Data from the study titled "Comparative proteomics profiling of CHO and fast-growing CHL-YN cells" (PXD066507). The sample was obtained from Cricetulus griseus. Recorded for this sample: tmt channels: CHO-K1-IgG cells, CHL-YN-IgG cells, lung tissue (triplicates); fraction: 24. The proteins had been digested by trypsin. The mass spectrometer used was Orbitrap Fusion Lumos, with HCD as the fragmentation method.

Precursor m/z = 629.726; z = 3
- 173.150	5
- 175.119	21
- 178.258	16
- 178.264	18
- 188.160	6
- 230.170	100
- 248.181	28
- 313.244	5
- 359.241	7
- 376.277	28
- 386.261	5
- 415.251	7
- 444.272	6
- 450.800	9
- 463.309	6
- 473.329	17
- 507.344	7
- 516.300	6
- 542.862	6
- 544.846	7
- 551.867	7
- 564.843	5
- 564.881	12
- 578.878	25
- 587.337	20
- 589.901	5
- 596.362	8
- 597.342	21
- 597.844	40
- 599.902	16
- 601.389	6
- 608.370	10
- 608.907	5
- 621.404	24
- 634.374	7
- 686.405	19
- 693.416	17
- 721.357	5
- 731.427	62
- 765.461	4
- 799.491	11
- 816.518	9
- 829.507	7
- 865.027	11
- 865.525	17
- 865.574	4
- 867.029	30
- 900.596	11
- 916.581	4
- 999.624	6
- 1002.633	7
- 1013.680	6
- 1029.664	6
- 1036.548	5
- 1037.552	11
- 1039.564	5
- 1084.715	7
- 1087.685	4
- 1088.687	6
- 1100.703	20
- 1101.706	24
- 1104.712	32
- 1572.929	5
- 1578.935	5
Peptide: [+229.1629]-GGATAVLK[+229.1629]PGNSK[+229.1629] - secure, 99%
Modified residues: a TMT 6/10/11-plex tag on the N-terminus, a TMT 6/10/11-plex tag on K8 and a TMT 6/10/11-plex tag on K13
Elemental formula: C75[13C]12H150N19[15N]3O23
Calculated monoisotopic mass: 1886.1558 Da
Explained intensity: 35%
Bonds covered: 9 of 12
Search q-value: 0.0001
Neutral mass: 1886.156 Da
Residues the ladder does not order: G1-A3, G10-N11
Fragment ions: 230.170 cleaved tag; 376.277 y1+; 415.251 b3+; 463.309 y2+; 516.300 b4+; 544.846 y6++; 578.878 b8++; 587.337 b5+; 601.389 y7++; 634.374 y4+; 686.405 b6+; 731.427 y5+; 799.491 b7+; 1088.687 y6+